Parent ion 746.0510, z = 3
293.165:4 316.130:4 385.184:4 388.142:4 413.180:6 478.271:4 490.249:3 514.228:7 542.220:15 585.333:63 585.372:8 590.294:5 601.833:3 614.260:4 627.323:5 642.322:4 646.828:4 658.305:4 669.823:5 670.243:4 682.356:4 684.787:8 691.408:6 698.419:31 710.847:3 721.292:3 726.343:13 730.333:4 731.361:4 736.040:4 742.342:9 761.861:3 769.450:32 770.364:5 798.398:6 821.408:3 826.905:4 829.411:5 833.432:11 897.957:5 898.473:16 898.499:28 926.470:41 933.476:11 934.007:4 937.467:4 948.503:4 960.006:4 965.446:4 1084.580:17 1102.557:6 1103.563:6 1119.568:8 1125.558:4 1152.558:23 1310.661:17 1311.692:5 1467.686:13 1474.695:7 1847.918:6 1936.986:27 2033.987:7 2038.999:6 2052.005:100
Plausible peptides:
  AIDAAERAQPEWEALPAIER	0.99
Calculated monoisotopic mass: 2235.1284 Da | Explained intensity: 73% | Bond coverage: 12 of 19 | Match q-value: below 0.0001 | Protein: Lactaldehyde dehydrogenase (aldA, P25553) | Position in protein: 49-68 | Species: Escherichia coli | Residues the ladder does not order: A1-I2, R7-A8, P10-E11, P16-R20
Ion assignments: {"316.130": "int EW", "413.180": "int PEW", "542.220": "int PEWE", "585.333": "y5+", "646.828": "y11-H2O++", "669.823": "b12++", "698.419": "y6+", "726.343": "int PEWEAL", "769.450": "y7+", "798.398": "b8+", "833.432": "y14++", "897.957": "y15++", "898.473": "a9+", "898.499": "y8+", "926.470": "b9+", "933.476": "y16++", "960.006": "y17-H2O++", "1084.580": "y9+", "1152.558": "b11+", "1310.661": "y11+", "1467.686": "b13+", "1847.918": "y16-H2O+", "1936.986": "y17+", "2033.987": "y18-H2O+", "2052.005": "y18+"}

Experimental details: Species listed for the study: Saccharomyces cerevisiae and Escherichia coli str. K-12 substr. W3110. Ball-mill lysis, acetone or methanol/chloroform protein extraction, click-chemistry biotin tagging, enrichment on amino acid-blocked streptavidin beads with DTT elution, FASP tryptic digestion; nanoLC timsTOF Pro in PASEF mode. Recorded for this sample: extract: newly synthesised protein eluate (amino acid-blocked streptavidin beads). Proteolysis: trypsin. What were the spectra measured on? Bruker Daltonics timsTOF series.